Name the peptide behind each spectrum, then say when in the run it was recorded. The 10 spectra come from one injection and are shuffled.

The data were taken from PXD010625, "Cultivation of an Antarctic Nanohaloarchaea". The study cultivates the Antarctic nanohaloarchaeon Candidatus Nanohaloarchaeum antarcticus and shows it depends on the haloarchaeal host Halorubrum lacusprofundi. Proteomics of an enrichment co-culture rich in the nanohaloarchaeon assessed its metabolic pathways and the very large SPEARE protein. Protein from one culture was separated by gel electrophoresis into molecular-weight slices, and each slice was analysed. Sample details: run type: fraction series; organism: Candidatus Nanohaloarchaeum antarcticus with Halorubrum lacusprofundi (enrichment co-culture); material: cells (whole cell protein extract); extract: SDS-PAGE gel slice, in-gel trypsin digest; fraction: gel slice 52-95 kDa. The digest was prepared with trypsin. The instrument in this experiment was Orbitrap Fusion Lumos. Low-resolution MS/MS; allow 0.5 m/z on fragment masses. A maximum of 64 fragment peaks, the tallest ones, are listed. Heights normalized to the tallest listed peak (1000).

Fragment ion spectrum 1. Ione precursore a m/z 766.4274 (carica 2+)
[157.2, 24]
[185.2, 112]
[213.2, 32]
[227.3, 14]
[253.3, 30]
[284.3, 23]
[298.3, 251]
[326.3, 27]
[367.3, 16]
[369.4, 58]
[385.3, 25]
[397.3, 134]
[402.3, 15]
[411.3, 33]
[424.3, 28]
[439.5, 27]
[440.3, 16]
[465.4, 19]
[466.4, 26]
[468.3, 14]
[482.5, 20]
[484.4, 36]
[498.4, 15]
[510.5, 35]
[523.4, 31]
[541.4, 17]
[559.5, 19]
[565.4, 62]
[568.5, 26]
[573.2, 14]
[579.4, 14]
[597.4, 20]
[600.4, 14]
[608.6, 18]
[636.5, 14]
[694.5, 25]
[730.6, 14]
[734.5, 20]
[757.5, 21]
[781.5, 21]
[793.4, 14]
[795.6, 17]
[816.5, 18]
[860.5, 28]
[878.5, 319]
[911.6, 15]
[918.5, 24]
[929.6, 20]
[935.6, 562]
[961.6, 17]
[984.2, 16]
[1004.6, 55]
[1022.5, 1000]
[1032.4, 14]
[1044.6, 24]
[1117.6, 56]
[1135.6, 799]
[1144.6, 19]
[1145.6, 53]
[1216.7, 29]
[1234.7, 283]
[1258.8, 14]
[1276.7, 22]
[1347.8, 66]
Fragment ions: 1022.5: y9; 1135.6: y10; 935.6: y8; 878.5: y7; 1234.7: y11; 298.3: b3; 397.3: b4; 185.2: b2; 1347.8: y12; 565.4: y4; 369.4: a4; 1117.6: y10-H2O; 1004.6: y9-H2O; 510.5: b5; 1216.7: y11-H2O; 860.5: y7-H2O; 568.5: y10(2+); 385.3: y3-NH3; 694.5: y5; 918.5: y8-NH3; 781.5: y6; 757.5: prec-H2O(2+); 482.5: a5; 402.3: y3
Peptide matches:
  ALLVLSGPSEYLNR	0.99
Eluted at 36.6 min

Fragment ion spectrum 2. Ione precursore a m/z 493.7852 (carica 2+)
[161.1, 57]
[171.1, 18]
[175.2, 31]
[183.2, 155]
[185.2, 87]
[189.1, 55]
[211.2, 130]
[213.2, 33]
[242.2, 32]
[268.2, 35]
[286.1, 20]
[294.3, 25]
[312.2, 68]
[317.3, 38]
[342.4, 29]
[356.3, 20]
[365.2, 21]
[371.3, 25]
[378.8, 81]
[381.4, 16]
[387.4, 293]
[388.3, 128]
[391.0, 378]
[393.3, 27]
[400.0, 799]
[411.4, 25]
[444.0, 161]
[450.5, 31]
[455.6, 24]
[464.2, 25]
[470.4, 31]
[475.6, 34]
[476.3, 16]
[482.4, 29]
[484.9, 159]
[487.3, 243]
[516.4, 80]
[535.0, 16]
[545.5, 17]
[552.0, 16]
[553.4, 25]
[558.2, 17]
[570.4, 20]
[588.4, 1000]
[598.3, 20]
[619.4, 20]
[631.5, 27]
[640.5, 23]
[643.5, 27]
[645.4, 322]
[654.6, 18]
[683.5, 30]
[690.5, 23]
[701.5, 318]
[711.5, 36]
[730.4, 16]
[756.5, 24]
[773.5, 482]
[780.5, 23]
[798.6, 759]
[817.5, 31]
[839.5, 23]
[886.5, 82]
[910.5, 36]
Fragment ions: 588.4: y6; 400.0: y8(2+); 798.6: y8; 391.0: y8-H2O(2+); 701.5: y7; 487.3: y5; 484.9: prec-H2O(2+); 388.3: y4; 161.1: a2; 189.1: b2; 317.3: y3; 268.2: b3-H2O; 175.2: y1; 683.5: y7-H2O; 482.4: b5-H2O; 780.5: y8-H2O; 570.4: y6-H2O; 171.1: b2-H2O
Peptide matches:
  STPLTVAAAR	0.99
Eluted at 26.6 min

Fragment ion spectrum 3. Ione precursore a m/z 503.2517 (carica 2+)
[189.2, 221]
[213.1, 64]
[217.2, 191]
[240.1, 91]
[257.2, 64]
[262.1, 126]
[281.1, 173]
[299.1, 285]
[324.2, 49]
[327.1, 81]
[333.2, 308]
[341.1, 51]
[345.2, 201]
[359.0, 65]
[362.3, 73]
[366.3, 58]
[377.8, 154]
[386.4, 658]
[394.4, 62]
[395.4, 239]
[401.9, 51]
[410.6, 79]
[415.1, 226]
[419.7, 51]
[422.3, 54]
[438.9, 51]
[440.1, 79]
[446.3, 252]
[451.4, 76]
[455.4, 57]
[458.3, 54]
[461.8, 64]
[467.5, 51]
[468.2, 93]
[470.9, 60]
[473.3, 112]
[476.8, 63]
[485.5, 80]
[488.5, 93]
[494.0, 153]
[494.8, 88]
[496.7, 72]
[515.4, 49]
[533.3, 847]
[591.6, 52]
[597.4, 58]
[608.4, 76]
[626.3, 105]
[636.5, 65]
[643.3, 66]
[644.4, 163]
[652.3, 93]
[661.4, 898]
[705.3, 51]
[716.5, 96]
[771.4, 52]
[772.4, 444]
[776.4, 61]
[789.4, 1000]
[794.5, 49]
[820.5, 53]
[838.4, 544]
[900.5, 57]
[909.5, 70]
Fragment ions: 789.4: y7; 661.4: y6; 533.3: y5; 386.4: y7-H2O(2+); 772.4: y7-NH3; 333.2: y3; 446.3: y4; 395.4: y7(2+); 189.2: a2; 345.2: b3; 217.2: b2; 644.4: y6-NH3; 262.1: y2; 473.3: b4; 327.1: b3-H2O; 643.3: y6-H2O; 900.5: y8-H2O; 771.4: y7-H2O; 515.4: y5-H2O
Peptide matches:
  SEQQSLASR	0.99
Eluted at 20.5 min

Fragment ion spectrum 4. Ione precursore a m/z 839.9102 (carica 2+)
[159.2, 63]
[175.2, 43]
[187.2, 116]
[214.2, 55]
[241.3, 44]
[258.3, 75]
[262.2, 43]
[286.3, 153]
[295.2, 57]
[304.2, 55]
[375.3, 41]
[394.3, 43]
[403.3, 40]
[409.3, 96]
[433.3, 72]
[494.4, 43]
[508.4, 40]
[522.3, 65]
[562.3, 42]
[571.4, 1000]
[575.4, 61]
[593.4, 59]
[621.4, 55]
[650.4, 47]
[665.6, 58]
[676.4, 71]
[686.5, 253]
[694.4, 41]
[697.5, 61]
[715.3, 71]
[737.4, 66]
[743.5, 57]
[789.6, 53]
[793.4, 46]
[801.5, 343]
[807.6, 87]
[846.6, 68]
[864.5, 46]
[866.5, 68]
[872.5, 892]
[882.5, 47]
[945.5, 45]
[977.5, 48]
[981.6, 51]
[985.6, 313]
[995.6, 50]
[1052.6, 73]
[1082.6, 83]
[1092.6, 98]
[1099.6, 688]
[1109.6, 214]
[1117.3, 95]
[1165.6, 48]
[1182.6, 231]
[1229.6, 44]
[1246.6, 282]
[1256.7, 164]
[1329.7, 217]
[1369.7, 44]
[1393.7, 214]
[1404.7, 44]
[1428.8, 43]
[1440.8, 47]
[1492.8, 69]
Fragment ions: 571.4: y5; 872.5: y8; 1099.6: y10; 801.5: y7; 985.6: y9; 1246.6: y11; 686.5: y6; 1393.7: y12; 286.3: b3; 187.2: b2; 807.6: b7; 1082.6: y10-NH3; 258.3: a3; 433.3: b4; 676.4: b6-H2O; 1492.8: y13; 159.2: a2; 697.5: y12(2+); 304.2: y2; 789.6: b7-H2O; 1229.6: y11-NH3; 175.2: y1; 562.3: b5-H2O; 694.4: b6; 403.3: y3
Peptide matches:
  SVVFM[+15.9949]NLADDPAVER	0.99
Eluted at 32.9 min

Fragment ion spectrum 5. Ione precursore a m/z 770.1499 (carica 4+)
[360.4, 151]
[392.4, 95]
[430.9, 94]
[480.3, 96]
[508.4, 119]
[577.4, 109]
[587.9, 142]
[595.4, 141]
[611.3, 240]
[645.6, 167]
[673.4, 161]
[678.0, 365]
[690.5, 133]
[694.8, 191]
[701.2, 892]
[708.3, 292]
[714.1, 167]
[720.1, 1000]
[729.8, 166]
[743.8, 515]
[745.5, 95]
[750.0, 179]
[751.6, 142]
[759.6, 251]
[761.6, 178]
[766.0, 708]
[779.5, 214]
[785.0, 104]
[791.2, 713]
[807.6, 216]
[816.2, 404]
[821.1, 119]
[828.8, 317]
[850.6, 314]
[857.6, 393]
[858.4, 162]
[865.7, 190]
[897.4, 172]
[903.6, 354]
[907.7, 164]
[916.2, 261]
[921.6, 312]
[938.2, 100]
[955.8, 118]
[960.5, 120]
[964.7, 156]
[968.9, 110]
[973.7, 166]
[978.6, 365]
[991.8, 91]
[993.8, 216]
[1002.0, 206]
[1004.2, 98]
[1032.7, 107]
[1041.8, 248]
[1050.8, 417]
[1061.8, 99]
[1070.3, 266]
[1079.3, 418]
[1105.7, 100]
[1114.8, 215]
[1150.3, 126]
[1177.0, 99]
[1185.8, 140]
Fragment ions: 720.1: y19(3+); 791.2: y22(3+); 766.0: prec-H2O(4+); 743.8: y20(3+); 1079.3: y19(2+); 1050.8: y18(2+); 816.2: y13(2+); 857.6: y24(3+); 978.6: b11; 903.6: b10-H2O or y25(3+); 828.8: y23(3+) or b18-H2O(2+); 850.6: b9; 921.6: b10; 916.2: y15(2+); 759.6: y12(2+); 1114.8: y20(2+); 779.5: b8; 1002.0: y17(2+); 865.7: y14(2+); 645.6: y10(2+); 973.7: y16(2+); 360.4: y5(2+); 751.6: a8; 587.9: y9(2+); 595.4: b6; 1185.8: y22(2+); 690.5: b7-H2O; 1150.3: y21(2+); 960.5: b11-H2O; 508.4: b5; 577.4: b6-H2O or y14(3+); 480.3: a5
Peptide matches:
  VGLTHSIAAAGPGDTVLLDDGRIEC[+57.0215]RVER	0.99
Eluted at 31.4 min

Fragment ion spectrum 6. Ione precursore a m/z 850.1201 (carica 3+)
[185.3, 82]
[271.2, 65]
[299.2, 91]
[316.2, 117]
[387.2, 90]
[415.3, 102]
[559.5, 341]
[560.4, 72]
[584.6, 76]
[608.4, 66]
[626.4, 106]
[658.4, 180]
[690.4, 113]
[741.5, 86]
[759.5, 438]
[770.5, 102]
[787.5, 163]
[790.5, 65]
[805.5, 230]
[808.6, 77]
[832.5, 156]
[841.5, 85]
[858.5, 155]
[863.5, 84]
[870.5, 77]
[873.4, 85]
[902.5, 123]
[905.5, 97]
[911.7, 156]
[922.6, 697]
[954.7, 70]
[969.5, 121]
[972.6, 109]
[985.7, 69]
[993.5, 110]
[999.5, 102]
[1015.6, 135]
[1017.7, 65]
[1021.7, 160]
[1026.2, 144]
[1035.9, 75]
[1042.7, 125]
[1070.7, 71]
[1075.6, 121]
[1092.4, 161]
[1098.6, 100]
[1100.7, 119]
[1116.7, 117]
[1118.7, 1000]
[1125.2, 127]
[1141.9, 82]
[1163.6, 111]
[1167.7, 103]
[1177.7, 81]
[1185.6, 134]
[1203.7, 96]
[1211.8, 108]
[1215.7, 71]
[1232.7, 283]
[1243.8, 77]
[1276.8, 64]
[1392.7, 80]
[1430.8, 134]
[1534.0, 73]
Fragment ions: 1118.7: y10; 922.6: y8; 759.5: y7; 559.5: y5; 1232.7: y11; 805.5: b7; 658.4: y6; 787.5: b7-H2O; 1021.7: y9; 1015.6: b9; 1430.8: b13; 902.5: b8; 1100.7: y10-H2O; 1116.7: b10; 316.2: b3; 690.4: b6; 415.3: b4; 1098.6: b10-H2O; 905.5: y8-NH3; 1203.7: b11; 741.5: y7-H2O; 863.5: y16-H2O(2+); 185.3: b2; 1534.0: y14; 560.4: y5 isotope; 1215.7: y11-NH3
Peptide matches:
  IAMVFQDPLTSLNPVYTVGNQIK	0.99
Eluted at 42.4 min

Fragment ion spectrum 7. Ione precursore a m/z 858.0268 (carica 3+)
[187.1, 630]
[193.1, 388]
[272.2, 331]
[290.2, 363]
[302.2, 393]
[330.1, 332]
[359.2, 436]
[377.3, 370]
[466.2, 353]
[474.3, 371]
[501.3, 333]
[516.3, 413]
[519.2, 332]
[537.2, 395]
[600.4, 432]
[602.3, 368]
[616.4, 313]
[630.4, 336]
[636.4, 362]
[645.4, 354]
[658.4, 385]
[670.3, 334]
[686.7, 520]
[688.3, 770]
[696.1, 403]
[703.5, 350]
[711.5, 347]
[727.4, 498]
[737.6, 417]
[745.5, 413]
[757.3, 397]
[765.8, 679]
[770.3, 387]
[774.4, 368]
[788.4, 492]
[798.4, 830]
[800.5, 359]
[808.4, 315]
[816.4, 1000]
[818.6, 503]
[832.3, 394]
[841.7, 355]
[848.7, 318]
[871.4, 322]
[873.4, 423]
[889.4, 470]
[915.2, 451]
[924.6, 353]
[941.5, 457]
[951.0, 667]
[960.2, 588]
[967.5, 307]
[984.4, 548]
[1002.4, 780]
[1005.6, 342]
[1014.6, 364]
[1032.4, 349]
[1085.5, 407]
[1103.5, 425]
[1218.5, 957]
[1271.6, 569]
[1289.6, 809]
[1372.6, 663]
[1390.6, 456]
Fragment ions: 816.4: b9; 1218.5: b13; 1289.6: b14; 1002.4: b11; 688.3: b7; 187.1: a2; 984.4: b11-H2O; 818.6: b18(2+); 1390.6: b15; 1103.5: b12; 873.4: b10; 516.3: b5; 696.1: b15(2+); 537.2: y6; 302.2: a3; 193.1: y2; 636.4: y7; 645.4: b14(2+); 466.2: y5; 330.1: b3
Peptide matches:
  TLDGEGDGAGETDATTGSTEAVAASDSS	0.99
Eluted at 26.8 min

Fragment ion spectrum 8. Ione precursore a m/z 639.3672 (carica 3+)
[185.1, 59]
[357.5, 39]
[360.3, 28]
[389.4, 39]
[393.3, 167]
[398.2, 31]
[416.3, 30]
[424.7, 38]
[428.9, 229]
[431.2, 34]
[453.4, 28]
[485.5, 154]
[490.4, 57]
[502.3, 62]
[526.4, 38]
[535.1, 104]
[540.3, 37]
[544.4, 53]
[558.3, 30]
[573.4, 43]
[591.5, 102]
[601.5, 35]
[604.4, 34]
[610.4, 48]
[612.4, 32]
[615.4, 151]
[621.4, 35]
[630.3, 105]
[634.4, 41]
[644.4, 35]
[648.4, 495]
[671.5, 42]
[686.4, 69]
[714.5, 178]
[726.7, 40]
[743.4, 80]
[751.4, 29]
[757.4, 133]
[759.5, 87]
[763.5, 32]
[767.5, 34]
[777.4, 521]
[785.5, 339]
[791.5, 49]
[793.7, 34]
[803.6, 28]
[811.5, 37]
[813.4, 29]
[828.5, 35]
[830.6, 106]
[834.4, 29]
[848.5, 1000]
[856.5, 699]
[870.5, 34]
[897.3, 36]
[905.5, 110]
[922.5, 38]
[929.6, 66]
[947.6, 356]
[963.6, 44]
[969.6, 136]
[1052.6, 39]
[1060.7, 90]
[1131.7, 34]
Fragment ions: 848.5: y8; 856.5: b9; 777.4: y7; 648.4: y6; 947.6: y9; 785.5: b8; 428.9: b9(2+); 714.5: b7; 393.3: b8(2+); 485.5: b10(2+); 615.4: b6; 969.6: b10; 757.4: a8; 830.6: y8-H2O; 630.3: y6-H2O; 535.1: b11(2+); 591.5: y5; 1060.7: y10; 759.5: y7-H2O; 743.4: y15(2+); 185.1: a2; 490.4: y4; 544.4: b5; 573.4: y5-H2O; 431.2: b4; 1131.7: y11; 767.5: b8-H2O; 360.3: b3
Peptide matches:
  IVM[+15.9949]ALAVAALVAEGTTTIR	0.99
Eluted at 43.3 min

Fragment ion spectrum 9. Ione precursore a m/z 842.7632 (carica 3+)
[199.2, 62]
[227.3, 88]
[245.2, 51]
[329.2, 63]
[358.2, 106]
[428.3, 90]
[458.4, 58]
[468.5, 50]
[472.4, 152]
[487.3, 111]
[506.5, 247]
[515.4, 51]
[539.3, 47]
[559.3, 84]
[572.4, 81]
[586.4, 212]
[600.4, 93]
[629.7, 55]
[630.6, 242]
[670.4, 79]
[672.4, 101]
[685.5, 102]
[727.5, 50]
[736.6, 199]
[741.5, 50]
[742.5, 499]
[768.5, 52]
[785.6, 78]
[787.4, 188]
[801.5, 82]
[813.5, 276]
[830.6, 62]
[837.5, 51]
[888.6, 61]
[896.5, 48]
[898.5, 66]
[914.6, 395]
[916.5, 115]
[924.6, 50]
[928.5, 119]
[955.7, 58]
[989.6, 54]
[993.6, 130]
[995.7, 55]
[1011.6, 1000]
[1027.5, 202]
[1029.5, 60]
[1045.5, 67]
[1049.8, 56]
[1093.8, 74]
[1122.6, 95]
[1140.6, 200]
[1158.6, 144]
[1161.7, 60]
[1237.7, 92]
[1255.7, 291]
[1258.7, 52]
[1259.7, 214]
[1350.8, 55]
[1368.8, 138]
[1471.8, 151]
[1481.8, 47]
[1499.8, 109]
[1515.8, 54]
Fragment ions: 1011.6: y10; 742.5: y7; 914.6: y9; 1255.7: y12; 813.5: y8; 506.5: y10(2+); 586.4: y5; 1027.5: b9; 1140.6: y11 or b10-H2O; 472.4: y4; 1158.6: b10; 1368.8: y13; 993.6: y10-H2O; 928.5: b8; 1499.8: y14; 358.2: b3; 685.5: y6; 1122.6: y11-H2O; 600.4: b5; 1237.7: y12-H2O; 227.3: b2; 572.4: a5; 199.2: a2; 1350.8: y13-H2O; 1515.8: b13; 768.5: b7; 741.5: y14-H2O(2+); 896.5: y9-H2O; 1481.8: y14-H2O
Peptide matches:
  ILMLEPAC[+57.0215]VMLDEPTAGVNPSLR	0.99
Eluted at 40.5 min

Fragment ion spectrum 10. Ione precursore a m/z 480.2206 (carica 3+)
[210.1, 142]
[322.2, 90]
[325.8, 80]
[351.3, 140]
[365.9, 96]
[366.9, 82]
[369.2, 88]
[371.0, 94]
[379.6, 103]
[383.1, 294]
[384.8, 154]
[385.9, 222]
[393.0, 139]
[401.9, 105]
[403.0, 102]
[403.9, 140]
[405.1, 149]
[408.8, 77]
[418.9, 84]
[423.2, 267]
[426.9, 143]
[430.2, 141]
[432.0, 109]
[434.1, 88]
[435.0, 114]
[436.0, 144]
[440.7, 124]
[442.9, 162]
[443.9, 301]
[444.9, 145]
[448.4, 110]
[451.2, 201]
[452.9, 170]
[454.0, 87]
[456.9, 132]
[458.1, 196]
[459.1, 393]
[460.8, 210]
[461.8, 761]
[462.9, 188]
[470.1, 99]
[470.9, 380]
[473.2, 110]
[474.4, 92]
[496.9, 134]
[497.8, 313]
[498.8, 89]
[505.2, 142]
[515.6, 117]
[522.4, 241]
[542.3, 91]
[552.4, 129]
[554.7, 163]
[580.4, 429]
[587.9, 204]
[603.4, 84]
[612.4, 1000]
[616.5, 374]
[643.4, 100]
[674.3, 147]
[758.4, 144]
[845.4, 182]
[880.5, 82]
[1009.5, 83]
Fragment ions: 612.4: y10(2+); 459.1: b8(2+); 383.1: y6(2+); 522.4: y4; 554.7: y9(2+); 674.3: b6; 505.2: y8(2+) or y4-NH3; 430.2: b4; 393.0: y3; 440.7: y7(2+); 542.3: b5-NH3; 322.2: y2; 1009.5: y8; 880.5: y7; 325.8: y5(2+); 408.8: y10(3+)
Peptide matches:
  SKDVEDDKEAM[+15.9949]R	0.99
Eluted at 17.8 min